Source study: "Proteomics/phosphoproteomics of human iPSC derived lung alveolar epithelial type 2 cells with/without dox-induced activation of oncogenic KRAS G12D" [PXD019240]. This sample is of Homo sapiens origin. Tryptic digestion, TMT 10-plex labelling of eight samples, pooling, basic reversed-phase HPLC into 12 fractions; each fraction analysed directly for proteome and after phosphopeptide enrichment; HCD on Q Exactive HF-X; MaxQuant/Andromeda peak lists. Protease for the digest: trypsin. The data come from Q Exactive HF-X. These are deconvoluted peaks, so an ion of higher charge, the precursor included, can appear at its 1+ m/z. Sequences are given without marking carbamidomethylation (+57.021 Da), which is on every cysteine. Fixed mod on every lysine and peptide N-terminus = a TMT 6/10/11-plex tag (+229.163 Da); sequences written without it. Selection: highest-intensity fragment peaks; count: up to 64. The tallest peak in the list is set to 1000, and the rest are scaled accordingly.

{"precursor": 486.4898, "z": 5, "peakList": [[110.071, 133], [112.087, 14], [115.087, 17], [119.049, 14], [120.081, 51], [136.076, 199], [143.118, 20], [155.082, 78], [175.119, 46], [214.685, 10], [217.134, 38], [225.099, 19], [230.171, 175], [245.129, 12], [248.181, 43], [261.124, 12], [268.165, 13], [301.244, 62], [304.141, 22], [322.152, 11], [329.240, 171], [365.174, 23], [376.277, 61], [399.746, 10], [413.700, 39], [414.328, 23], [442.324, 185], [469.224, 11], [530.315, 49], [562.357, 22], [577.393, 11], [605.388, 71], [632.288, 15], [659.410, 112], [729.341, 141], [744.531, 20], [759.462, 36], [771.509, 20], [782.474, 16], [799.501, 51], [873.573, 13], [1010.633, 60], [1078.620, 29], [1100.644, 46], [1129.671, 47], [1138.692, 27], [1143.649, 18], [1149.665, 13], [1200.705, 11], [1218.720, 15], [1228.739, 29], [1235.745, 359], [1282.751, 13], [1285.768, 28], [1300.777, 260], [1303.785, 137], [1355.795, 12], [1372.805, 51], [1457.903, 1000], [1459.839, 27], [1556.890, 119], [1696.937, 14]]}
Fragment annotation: 110.071: H immonium, 112.087: R-NH3 immonium, 136.076: Y immonium, 175.119: y1, 230.171: cleaved tag, 268.165: int(PGL), 301.244: a1, 304.141: int(PSH-H2O), 322.152: int(PSH), 329.240: b1, 414.328: a2, 442.324: b2, 577.393: a3, 605.388: b3, 744.531: y4, 759.462: b5, 873.573: y5, 1010.633: y6, 1138.692: y7, 1218.720: y8-NH3, 1235.745: y8, 1372.805: y9, 1459.839: y10, 1556.890: y11
Candidate sequences:
- VIYPGLPSHPQHELVKR - 0.99
Elemental formula: C107[13C]8H184N28[15N]2O27; Explained intensity: 42%; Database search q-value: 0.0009; Protein: Cystathionine gamma-lyase (CTH, P32929); Order not shown by the fragments: P4-G5, L14-K16